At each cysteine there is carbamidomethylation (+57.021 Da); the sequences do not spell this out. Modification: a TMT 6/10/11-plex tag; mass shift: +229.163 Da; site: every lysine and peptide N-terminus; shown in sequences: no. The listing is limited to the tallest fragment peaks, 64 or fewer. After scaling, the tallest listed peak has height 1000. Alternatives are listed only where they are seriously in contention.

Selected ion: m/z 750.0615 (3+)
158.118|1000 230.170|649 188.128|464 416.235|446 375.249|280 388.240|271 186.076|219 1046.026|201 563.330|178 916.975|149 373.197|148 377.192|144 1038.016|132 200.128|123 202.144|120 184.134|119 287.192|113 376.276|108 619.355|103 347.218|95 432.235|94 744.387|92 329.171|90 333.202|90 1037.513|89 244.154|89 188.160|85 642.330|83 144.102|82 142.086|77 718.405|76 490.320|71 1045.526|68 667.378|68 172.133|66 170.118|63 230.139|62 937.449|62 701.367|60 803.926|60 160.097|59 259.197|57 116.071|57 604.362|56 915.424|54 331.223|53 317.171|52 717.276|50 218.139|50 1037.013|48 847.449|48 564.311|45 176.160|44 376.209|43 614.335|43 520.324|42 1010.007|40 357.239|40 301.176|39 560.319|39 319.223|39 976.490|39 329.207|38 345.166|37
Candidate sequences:
- GEPESGEKEENNNK: 99%
Elemental formula: C85[13C]12H157N22[15N]3O35
Theoretical neutral mass: 2247.1588 Da
Matched intensity: 33%
Bond coverage: 10 of 13
From protein: Heterochromatin protein 1-binding protein 3 (Hp1bp3, Q3TEA8)
Measured neutral mass: 2247.163 Da
Order taken from the database: P3-E4, S5-E7
Ion assignments: 230.17 is tag ion; 416.24 is b2; 388.24 is a2; 916.98 is y12^2+; 287.19 is b1; 376.28 is y1; 744.39 is prec-NH3^3+; 642.33 is b4; 718.41 is y4; 490.32 is y2; 667.38 is y7^2+; 701.37 is b9^2+; 803.93 is y10^2+; 259.20 is a1; 604.36 is y3; 915.42 is b7; 847.45 is y5; 614.34 is a4; 976.49 is y6

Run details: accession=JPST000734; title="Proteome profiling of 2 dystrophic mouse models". Source species: Mus musculus. Sample conditions: strain: C57BL/6 background; material: tibialis anterior muscle; health: mixed: healthy and Duchenne muscular dystrophy models; time: 80 weeks of age; multiplexed genotypes: wild type, mdx, mdx52 (3 mice each); fraction: IEF fraction 40. The digestion used trypsin. Acquisition: HCD on Q Exactive.